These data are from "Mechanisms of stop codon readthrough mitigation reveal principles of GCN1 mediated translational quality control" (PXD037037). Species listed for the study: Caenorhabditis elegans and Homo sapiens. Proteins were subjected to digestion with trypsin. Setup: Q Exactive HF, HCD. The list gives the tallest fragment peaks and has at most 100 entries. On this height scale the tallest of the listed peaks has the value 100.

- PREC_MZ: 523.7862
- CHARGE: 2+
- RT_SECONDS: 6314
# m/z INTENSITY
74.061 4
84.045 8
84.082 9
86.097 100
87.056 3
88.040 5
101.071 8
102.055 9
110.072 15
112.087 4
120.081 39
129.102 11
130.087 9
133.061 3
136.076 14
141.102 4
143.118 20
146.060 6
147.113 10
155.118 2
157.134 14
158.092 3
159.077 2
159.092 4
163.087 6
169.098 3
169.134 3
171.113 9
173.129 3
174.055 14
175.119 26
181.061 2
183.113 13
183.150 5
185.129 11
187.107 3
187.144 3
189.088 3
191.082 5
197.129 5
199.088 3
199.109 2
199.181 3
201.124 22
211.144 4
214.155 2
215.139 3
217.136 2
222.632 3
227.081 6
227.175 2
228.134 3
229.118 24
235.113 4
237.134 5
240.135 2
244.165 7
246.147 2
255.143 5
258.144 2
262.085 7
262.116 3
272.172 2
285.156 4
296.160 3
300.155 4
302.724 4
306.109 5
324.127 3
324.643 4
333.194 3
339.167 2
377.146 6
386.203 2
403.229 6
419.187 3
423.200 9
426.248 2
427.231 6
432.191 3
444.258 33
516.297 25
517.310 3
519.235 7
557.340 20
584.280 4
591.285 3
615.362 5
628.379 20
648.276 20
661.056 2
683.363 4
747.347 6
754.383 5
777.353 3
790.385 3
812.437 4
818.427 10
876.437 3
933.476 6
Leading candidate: SVRTLAEDR (prob. 0.80)
Precursor neutral mass: 1045.558 Da
Identified fragments:
  74.061 imm T
  84.045 imm E-H2O
  86.097 imm L/I
  88.040 imm D
  102.055 imm E
  112.087 imm R-NH3
  158.092 y1-NH3
  169.098 b2-H2O
  175.119 y1
  187.107 b2
  222.632 b4²⁺
  419.187 y3
  426.248 b4-H2O
  427.231 b4-NH3
  444.258 b4
  557.340 b5
  628.379 b6
Looks chimeric with: VHADPAADFQILDR, charge 3, m/z 523.27; its peaks: b2 237.134, y3 403.229, b4 423.200, b6 591.285, b8 777.353